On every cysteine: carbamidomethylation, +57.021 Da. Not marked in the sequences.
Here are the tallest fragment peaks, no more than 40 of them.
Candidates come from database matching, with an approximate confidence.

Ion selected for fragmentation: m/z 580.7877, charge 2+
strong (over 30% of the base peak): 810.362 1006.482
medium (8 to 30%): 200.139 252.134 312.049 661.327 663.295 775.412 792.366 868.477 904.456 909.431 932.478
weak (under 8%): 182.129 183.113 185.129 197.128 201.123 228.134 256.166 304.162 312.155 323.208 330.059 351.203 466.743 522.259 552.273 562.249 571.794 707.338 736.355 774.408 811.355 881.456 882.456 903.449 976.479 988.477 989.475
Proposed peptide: GPPVFTQ(deam)EER (prob. 0.99)
Share of listed intensity explained: 52%; Cleavages seen: 7 of 9; Observed mass: 1159.561 Da
Matched peaks: 1006.482 is y8; 810.362 is y6; 663.295 is y5; 909.431 is y7; 252.134 is b3; 323.208 is a4; 197.128 is int PV; 304.162 is y2; 351.203 is b4; 552.273 is y9 2+; 562.249 is y4; 988.477 is y8-H2O

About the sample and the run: This one is from Homo sapiens. Sample conditions: run type: fraction series; material: cell lysate tryptic digest; method: 2D SCX-RP UHPLC-MS/MS, long gradients; fraction: SCX 20 mM salt step. Digestion protease: trypsin. The experiment used HCD for fragmentation.